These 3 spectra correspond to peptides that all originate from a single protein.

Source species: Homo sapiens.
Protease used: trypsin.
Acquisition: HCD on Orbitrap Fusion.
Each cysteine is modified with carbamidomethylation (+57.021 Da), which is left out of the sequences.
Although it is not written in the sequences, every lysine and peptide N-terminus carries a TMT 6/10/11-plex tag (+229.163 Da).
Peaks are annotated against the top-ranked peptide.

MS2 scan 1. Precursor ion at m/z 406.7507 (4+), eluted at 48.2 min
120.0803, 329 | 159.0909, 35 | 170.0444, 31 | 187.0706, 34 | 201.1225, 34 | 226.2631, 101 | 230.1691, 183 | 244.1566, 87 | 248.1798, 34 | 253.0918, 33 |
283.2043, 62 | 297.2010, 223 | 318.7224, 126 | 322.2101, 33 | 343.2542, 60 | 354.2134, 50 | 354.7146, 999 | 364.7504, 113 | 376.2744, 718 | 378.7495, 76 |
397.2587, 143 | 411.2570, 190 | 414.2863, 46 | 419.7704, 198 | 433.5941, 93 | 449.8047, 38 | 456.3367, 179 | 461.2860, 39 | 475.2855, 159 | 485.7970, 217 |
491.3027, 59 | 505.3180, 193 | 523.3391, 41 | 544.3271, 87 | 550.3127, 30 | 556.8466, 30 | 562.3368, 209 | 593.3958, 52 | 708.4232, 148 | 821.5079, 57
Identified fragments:
| m/z | ion |
|---|---|
| 376.2744 | y1 |
| 505.3180 | y2 |
| 562.3368 | y3 |
| 343.2542 | b1 |
| 456.3367 | b2 |
| 593.3958 | b3 |
| 297.2010 | b3(2+) |
| 708.4232 | b4 |
| 354.7146 | b4(2+) |
| 821.5079 | b5 |
| 411.2570 | b5(2+) |
| 475.2855 | b6(2+) |
| 244.1566 | y2-H2O(2+) |
| 544.3271 | y3-H2O |
| 187.0706 | int(GE) |
| 253.0918 | int(HD) |
| 230.1691 | intact tag |
Candidates, best first:
1. LLHDLQIGEK (almost certain)

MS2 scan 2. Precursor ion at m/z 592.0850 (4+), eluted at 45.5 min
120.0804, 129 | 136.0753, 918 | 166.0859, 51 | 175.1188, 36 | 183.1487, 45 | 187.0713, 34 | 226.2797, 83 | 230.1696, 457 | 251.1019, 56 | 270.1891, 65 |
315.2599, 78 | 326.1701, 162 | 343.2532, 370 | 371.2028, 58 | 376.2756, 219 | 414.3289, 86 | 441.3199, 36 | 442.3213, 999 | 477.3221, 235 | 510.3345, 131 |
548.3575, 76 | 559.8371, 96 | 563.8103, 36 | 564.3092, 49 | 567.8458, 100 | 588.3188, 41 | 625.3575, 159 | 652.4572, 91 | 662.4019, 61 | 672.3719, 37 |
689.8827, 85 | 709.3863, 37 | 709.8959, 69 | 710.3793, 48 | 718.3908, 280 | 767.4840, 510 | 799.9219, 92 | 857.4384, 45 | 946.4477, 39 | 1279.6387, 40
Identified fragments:
| m/z | ion |
|---|---|
| 376.2756 | y1 |
| 477.3221 | y2 |
| 548.3575 | y3 |
| 662.4019 | y4 |
| 510.3345 | y5(2+) |
| 567.8458 | y6(2+) |
| 625.3575 | y7(2+) |
| 689.8827 | y8(2+) |
| 718.3908 | y9(2+) |
| 799.9219 | y10(2+) |
| 857.4384 | y11(2+) |
| 343.2532 | b1 |
| 442.3213 | b2 |
| 652.4572 | b4 |
| 767.4840 | b5 |
| 709.3863 | y9-H2O(2+) |
| 315.2599 | a1 |
| 414.3289 | a2 |
| 187.0713 | int(GE) |
| 326.1701 | int(PLD) |
| 588.3188 | int(DDK) |
| 136.0753 | Imm-Y |
| 230.1696 | intact tag |
Candidates, best first:
1. LVPLDYGEDDKNATK (almost certain)

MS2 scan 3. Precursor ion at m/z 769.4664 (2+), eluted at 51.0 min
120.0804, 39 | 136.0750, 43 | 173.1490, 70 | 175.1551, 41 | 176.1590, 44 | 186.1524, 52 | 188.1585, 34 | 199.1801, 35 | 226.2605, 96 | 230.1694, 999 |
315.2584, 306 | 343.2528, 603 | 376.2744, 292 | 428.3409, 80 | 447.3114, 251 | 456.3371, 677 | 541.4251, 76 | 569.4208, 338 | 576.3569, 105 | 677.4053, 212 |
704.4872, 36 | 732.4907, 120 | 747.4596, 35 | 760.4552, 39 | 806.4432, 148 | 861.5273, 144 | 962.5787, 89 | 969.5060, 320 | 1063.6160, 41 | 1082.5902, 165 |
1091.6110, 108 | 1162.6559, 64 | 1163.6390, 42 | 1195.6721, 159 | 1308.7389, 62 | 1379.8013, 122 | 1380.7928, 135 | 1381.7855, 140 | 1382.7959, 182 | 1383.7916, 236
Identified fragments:
| m/z | ion |
|---|---|
| 376.2744 | y1 |
| 447.3114 | y2 |
| 576.3569 | y3 |
| 677.4053 | y4 |
| 806.4432 | y5 |
| 969.5060 | y6 |
| 1082.5902 | y7 |
| 1195.6721 | y8 |
| 343.2528 | b1 |
| 456.3371 | b2 |
| 569.4208 | b3 |
| 732.4907 | b4 |
| 861.5273 | b5 |
| 962.5787 | b6 |
| 1091.6110 | b7 |
| 1162.6559 | b8 |
| 315.2584 | a1 |
| 428.3409 | a2 |
| 541.4251 | a3 |
| 704.4872 | a4 |
| 1063.6160 | a7 |
| 760.4552 | prec-H2O(2+) |
| 136.0750 | Imm-Y |
| 230.1694 | intact tag |
Candidates, best first:
1. LLIYETEAK (almost certain)

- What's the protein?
  RNA-binding protein 25 (RBM25, P49756).

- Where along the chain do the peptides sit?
  LLHDLQIGEK (146-155), LVPLDYGEDDKNATK (712-726), LLIYETEAK (829-837).

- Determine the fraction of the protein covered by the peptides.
  That is 34 of 843 residues, so 4%.